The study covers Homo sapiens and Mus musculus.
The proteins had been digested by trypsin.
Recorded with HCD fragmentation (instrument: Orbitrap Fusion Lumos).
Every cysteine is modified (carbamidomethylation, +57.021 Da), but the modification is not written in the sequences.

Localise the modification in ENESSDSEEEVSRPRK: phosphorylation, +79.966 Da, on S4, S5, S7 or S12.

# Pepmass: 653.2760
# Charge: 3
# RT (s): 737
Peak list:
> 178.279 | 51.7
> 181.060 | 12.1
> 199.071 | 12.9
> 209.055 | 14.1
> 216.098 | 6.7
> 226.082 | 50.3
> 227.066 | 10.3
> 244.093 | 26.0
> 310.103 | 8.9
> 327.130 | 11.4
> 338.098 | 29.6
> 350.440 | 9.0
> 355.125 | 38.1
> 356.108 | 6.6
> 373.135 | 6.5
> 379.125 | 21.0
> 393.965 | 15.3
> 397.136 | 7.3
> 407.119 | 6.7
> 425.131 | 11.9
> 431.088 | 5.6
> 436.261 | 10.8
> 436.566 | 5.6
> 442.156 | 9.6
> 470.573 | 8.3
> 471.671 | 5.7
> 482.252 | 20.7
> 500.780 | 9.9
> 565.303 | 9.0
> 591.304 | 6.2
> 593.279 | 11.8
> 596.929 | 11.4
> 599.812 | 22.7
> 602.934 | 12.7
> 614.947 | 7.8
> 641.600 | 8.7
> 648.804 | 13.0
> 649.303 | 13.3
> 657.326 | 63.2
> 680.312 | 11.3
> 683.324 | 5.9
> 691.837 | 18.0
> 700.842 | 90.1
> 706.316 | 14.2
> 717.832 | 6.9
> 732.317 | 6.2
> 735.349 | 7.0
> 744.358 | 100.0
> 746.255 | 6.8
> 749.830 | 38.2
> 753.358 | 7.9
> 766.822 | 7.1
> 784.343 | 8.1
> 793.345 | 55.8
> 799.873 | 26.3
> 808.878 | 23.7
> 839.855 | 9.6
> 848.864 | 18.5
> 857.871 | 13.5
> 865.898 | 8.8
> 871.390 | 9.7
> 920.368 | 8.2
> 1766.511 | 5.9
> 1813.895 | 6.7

Looking at y10++ at 648.804 and y11++ at 706.316, the match is with S7, not with S5. It is S7, and not S4, that fits y10++ at 648.804, y11++ at 706.316 and y12++ at 749.830. ion(s): y7++ at 436.261, y8++ at 500.780 and y9++ at 565.303 | fits: S7 | does not fit: S12. It sits on S7: ENESSDS(ph)EEEVSRPRK.

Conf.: firm
Fragment matches:
a2	216.098
b2-H2O	226.082
b2-NH3	227.066
b2	244.093
b3-H2O	355.125
b3-NH3	356.108
b3	373.135
y7++	436.261
b4-H2O	442.156
y8++	500.780
y9++	565.303
y10-H3PO4++	599.812
y10++	648.804
y10++ 13C	649.303
y11-H3PO4++	657.326
y12-H3PO4++	700.842
y11++	706.316
y13-H3PO4++	744.358
y12++	749.830
y13-H2O++	784.343
y13++	793.345
y14-H3PO4++	808.878
y14-H2O++	848.864
y14++	857.871
y15-H3PO4++	865.898